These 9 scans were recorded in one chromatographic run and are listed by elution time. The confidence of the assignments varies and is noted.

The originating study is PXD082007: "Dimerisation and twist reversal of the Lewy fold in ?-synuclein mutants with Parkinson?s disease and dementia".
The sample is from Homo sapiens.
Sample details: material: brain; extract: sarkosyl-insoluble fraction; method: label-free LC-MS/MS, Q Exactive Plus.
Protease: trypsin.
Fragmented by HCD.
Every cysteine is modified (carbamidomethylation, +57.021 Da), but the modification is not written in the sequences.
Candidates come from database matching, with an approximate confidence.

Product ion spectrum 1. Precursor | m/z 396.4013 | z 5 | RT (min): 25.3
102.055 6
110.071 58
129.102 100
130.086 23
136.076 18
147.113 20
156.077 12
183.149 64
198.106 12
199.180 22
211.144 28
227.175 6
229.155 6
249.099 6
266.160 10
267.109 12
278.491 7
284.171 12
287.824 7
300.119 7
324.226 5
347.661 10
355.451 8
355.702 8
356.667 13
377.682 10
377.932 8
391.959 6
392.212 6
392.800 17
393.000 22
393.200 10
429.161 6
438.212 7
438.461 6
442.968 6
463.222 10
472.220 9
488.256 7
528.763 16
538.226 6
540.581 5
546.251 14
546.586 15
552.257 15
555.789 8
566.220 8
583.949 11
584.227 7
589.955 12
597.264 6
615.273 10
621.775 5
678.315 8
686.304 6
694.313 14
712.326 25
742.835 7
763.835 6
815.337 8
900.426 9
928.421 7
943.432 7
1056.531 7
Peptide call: PIIEDRHGGYKPSDEHK
How sure: firm
Modifications: none
Error: -0.2 ppm
Matched intensity: 69%
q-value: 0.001
Protein: Creatine kinase B-type (CKB, P12277)
Neutral mass: 1976.970 Da
Peak annotations: 129.10 is y1-H2O, 183.15 is a2, 110.07 is imm. H, 211.14 is b2, 712.33 is y6, 130.09 is y1-NH3, 199.18 is internal-II-CO, 393.00 is prec-H2O^5 M+1, 147.11 is y1, 136.08 is imm. Y, 392.80 is prec-H2O^5, 552.26 is y14+++, 694.31 is y6-H2O, 356.67 is y6++, 267.11 is internal-EH, 284.17 is y2, 589.96 is y15+++, 198.11 is y3-H2O++, 615.27 is y5, 347.66 is y6-H2O++, 393.20 is prec-H2O^5 M+2, 266.16 is y2-H2O, 566.22 is internal-PSDEH, 287.82 is b7+++, 488.26 is b9++, 300.12 is internal-PSD, 102.06 is imm. E, 249.10 is internal-EH-H2O, 227.18 is internal-II, 429.16 is internal-PSDE, 597.26 is y5-H2O, 324.23 is b3

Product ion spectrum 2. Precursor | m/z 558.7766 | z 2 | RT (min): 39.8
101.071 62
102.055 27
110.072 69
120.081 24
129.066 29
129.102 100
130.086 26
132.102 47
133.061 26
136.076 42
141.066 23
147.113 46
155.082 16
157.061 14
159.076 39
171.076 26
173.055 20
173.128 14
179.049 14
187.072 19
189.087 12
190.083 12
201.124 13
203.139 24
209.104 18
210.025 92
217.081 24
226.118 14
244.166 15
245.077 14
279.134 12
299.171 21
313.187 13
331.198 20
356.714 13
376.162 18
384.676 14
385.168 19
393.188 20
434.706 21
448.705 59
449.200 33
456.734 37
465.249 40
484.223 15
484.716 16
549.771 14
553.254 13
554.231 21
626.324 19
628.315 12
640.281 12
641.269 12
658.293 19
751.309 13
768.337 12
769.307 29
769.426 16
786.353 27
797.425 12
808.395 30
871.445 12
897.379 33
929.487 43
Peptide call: QGTFHSQQAL
How sure: fair
Neutral mass: 1115.539 Da
Peak annotations: 110.07 is imm. H, 101.07 is a1, 448.71 is b8-H2O++, 132.10 is y1, 897.38 is b8-NH3, 449.20 is b8-NH3++, 786.35 is b7, 120.08 is imm. F, 203.14 is y2, 554.23 is b5-NH3, 331.20 is y3, 658.29 is b6, 385.17 is b7-NH3++, 484.72 is b9-NH3++, 484.22 is b9-H2O++, 384.68 is b7-H2O++, 549.77 is prec-H2O++, 553.25 is b5-H2O, 313.19 is y3-H2O, 768.34 is b7-H2O, 641.27 is b6-NH3, 640.28 is b6-H2O

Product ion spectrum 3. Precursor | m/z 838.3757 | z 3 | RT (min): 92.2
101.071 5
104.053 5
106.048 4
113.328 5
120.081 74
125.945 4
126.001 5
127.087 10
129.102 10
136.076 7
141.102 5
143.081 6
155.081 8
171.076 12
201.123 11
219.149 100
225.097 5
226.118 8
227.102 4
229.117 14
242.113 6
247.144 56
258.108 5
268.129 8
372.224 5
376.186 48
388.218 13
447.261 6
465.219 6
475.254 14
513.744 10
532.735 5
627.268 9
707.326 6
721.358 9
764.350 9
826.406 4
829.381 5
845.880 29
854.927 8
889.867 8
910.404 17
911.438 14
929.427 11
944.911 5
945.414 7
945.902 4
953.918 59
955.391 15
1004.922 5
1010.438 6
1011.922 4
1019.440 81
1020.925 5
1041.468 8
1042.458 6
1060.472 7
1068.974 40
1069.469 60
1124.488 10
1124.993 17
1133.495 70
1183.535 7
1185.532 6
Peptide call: FVEVMSEYNATQSDYRERCK as its M+1 isotope
How sure: firm
Modifications: only the fixed ones
Matched intensity: 75%
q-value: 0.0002
Protein: Syntaxin-1A (STX1A, Q16623)
Neutral mass: 2512.105 Da (M+1 peak)
Peak annotations: 219.15 is a2, 1019.44 is y16++, 120.08 is imm. F, 1133.50 is y18++, 1069.47 is y17++ M+1, 953.92 is y15++, 247.14 is b2, 376.19 is b3, 1068.97 is y17++, 845.88 is y13++, 910.40 is y14++, 1124.99 is y18-H2O++ M+1, 229.12 is internal-VE, 475.25 is b4, 201.12 is internal-VE-CO, 513.74 is y7++, 1124.49 is y18-H2O++, 129.10 is y1-H2O, 764.35 is y12++, 945.41 is y15-NH3++, 136.08 is imm. Y, 447.26 is a4, 1010.44 is y16-H2O++, 707.33 is y11++, 101.07 is imm. Q, 944.91 is y15-H2O++, 104.05 is imm. M

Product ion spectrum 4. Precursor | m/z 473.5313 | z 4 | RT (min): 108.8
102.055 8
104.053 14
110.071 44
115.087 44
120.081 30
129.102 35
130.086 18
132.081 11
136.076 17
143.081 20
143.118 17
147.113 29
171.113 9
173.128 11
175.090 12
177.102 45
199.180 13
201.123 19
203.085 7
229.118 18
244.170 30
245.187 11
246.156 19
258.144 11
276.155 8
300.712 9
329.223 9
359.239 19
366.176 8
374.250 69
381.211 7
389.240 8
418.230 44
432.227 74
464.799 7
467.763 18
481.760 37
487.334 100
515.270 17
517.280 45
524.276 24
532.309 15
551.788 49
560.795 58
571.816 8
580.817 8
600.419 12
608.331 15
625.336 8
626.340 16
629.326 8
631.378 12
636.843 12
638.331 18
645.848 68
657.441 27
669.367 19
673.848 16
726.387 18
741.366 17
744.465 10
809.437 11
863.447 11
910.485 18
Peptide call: GIRLNDGHVASLGLLARK as its M+1 isotope
How sure: firm
Modifications: none
Matched intensity: 60%
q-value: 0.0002
Protein: Ras-specific guanine nucleotide-releasing factor 1 (RASGRF1, Q13972)
Neutral mass: 1890.096 Da (M+1 peak)
Peak annotations: 487.33 is y4, 432.23 is b8++, 374.25 is y3, 645.85 is b13++, 560.80 is b11++, 551.79 is b11-H2O++, 517.28 is b10++, 110.07 is imm. H, 481.76 is b9++, 129.10 is y1-H2O, 244.17 is y4++, 147.11 is y1, 657.44 is y6, 201.12 is internal-SL, 669.37 is b6, 130.09 is y1-NH3, 726.39 is b7, 143.12 is a2, 608.33 is b12-H2O++, 600.42 is y5, 636.84 is b13-H2O++, 258.14 is internal-VAS, 863.45 is b8, 173.13 is internal-SL-CO, 300.71 is y5++, 171.11 is b2, 329.22 is y6++, 464.80 is y9++

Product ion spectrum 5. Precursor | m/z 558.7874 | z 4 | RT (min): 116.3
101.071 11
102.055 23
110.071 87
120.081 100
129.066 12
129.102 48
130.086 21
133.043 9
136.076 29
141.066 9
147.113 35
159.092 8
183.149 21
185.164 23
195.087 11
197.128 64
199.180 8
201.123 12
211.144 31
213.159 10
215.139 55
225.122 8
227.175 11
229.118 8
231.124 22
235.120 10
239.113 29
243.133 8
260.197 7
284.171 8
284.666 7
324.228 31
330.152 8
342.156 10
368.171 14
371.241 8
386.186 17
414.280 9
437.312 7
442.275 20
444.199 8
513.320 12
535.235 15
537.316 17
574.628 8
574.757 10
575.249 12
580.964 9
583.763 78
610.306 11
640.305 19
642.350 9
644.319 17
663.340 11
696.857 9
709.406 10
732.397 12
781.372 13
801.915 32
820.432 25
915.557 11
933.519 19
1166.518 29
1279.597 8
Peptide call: ELFTHPLILPCQHSICHK as its M+2 isotope
How sure: firm
Modifications: only the fixed ones
Matched intensity: 69%
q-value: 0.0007
Protein: E3 ubiquitin-protein ligase TRIM36 (TRIM36, Q9NQ86)
Neutral mass: 2231.120 Da (M+2 peak)
Peak annotations: 120.08 is imm. F, 110.07 is imm. H, 583.76 is y9++, 215.14 is a2, 129.10 is y1-H2O, 147.11 is y1, 801.92 is y13++, 211.14 is internal-PL, 324.23 is internal-PLI, 1166.52 is y9, 239.11 is internal-TH, 820.43 is b7-H2O, 102.06 is a1, 183.15 is internal-PL-CO, 130.09 is y1-NH3, 640.31 is y10++, 933.52 is b8-H2O, 644.32 is y5, 535.24 is y8++, 781.37 is y6, 575.25 is y9-NH3++, 201.12 is internal-SI, 227.18 is internal-LI, 663.34 is y16+++, 101.07 is imm. Q, 610.31 is b5-H2O, 574.76 is y9-H2O++, 235.12 is internal-HP, 133.04 is imm. C(cam), 225.12 is b2-H2O, 243.13 is b2, 199.18 is internal-LI-CO, 444.20 is y3, 1279.60 is y10, 284.17 is y2, 437.31 is internal-PLIL

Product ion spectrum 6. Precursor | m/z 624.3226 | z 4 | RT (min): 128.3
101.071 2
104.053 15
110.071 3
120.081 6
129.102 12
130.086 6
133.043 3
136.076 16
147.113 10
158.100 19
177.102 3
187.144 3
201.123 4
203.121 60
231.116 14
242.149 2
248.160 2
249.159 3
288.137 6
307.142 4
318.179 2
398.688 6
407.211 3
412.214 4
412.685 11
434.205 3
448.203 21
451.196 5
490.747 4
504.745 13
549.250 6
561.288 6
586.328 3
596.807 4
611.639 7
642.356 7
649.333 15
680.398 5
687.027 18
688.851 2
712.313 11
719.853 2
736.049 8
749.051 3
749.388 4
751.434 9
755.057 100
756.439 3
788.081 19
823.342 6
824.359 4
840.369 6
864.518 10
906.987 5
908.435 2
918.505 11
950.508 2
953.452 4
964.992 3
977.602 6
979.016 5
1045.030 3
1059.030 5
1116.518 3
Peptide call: MVGFIIGRGGEQISRIQAESGCK as its M+1 isotope
How sure: good
Modifications: only the fixed ones
Matched intensity: 57%
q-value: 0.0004
Protein: Far upstream element-binding protein 3 (FUBP3, Q96I24)
Neutral mass: 2493.261 Da (M+1 peak)
Peak annotations: 755.06 is y21+++, 203.12 is a2, 788.08 is y22+++, 687.03 is y19+++, 104.05 is imm. M, 649.33 is y18+++, 231.12 is b2, 129.10 is y1-H2O, 147.11 is y1, 736.05 is y20+++, 611.64 is y17+++, 288.14 is b3, 130.09 is y1-NH3, 120.08 is imm. F, 451.20 is y4, 201.12 is internal-IS, 307.14 is y2, 133.04 is imm. C(cam), 242.15 is internal-QI, 688.85 is y12++, 101.07 is imm. Q, 318.18 is internal-GFI, 908.44 is y17-NH3++

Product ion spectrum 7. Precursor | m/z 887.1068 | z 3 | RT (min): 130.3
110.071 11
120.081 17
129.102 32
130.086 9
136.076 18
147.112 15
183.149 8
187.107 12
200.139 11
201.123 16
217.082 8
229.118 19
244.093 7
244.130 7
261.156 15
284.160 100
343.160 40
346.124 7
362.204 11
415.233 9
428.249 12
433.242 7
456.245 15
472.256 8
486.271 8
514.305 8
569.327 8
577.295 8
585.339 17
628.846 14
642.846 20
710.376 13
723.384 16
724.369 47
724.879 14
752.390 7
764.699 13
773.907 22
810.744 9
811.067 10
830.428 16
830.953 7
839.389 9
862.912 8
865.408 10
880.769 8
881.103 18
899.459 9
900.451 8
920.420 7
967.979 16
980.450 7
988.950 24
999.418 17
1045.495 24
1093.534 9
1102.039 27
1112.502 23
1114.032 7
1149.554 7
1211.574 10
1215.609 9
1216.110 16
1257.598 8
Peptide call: VENILLHDRGHYVLCDFGSATNK as its M+1 isotope
How sure: firm
Modifications: only the fixed ones
Matched intensity: 63%
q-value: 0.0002
Protein: AP2-associated protein kinase 1 (AAK1, Q2M2I8)
Neutral mass: 2658.299 Da (M+1 peak)
Peak annotations: 724.37 is y7, 343.16 is b3, 129.10 is y1-H2O, 1102.04 is y19++, 1045.50 is y18++, 988.95 is y17++, 1112.50 is y10, 773.91 is b13++, 642.85 is b11++, 229.12 is b2, 881.10 is prec-NH3+++, 136.08 is imm. Y, 999.42 is y9, 120.08 is imm. F, 201.12 is a2, 967.98 is b16++, 1216.11 is y21++ M+1, 261.16 is y2, 456.25 is b4, 147.11 is y1, 428.25 is a4, 110.07 is imm. H, 362.20 is y3, 1211.57 is y11, 1215.61 is y21++, 1093.53 is y19-NH3++, 839.39 is y8, 130.09 is y1-NH3, 415.23 is y4-H2O, 880.77 is prec-H2O+++, 862.91 is y15++, 577.30 is y6, 569.33 is b5, 920.42 is y16++, 433.24 is y4, 244.13 is y2-NH3, 244.09 is internal-EN, 980.45 is y17-NH3++

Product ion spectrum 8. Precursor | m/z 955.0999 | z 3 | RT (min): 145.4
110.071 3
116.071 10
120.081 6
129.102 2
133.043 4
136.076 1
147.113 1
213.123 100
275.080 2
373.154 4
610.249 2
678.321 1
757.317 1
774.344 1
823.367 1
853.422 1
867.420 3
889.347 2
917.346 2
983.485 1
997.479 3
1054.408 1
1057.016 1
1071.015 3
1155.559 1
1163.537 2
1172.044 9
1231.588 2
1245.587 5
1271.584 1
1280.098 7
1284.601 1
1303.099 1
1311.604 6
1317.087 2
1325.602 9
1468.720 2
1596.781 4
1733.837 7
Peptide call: CNPVQRISAEEALQHPYFSDFCPP as its M+1 isotope
How sure: firm
Modifications: only the fixed ones
Matched intensity: 86%
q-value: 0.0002
Protein: Cyclin-dependent kinase 5 (CDK5, Q00535)
Neutral mass: 2862.278 Da (M+1 peak)
Peak annotations: 213.12 is y2, 116.07 is y1, 1325.60 is b22++, 1172.04 is b20++, 1733.84 is b15, 120.08 is imm. F, 1245.59 is b21++, 1596.78 is b14, 133.04 is a1, 373.15 is y3, 110.07 is imm. H, 867.42 is b15++, 1071.02 is b18++, 997.48 is b17++, 610.25 is internal-PYFSD, 1317.09 is b22-NH3++, 275.08 is b2, 1468.72 is b13, 1163.54 is b20-NH3++, 1284.60 is b11, 136.08 is imm. Y, 757.32 is internal-PYFSDF, 1155.56 is b10, 678.32 is b12++

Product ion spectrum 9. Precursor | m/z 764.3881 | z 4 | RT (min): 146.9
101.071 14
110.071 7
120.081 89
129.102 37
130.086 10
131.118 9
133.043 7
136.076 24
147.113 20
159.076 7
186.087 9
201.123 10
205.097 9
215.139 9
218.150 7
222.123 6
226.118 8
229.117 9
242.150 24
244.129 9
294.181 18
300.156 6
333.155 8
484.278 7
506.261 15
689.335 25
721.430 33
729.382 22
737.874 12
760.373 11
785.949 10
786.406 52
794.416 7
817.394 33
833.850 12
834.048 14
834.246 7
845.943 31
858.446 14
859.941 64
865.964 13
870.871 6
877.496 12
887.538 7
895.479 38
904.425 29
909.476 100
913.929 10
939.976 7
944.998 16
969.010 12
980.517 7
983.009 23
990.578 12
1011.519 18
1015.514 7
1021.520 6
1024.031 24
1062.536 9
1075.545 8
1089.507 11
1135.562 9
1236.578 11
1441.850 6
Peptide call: LQLEYCSLSAASCEPLASVLRAKPDFK as its M+1 isotope
How sure: good
Modifications: only the fixed ones
Matched intensity: 43%
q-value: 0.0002
Protein: Ribonuclease inhibitor (RNH1, P13489)
Neutral mass: 3053.523 Da (M+1 peak)
Peak annotations: 909.48 is y16++, 120.08 is imm. F, 129.10 is y1-H2O, 721.43 is y13++, 136.08 is imm. Y, 242.15 is b2, 1024.03 is y19++, 147.11 is y1, 294.18 is y2, 945.00 is y17++, 506.26 is y4, 101.07 is imm. Q, 865.96 is y15++, 130.09 is y1-NH3, 785.95 is y14++, 1015.51 is y19-NH3++, 980.52 is y18++, 133.04 is imm. C(cam), 484.28 is b4, 1441.85 is y13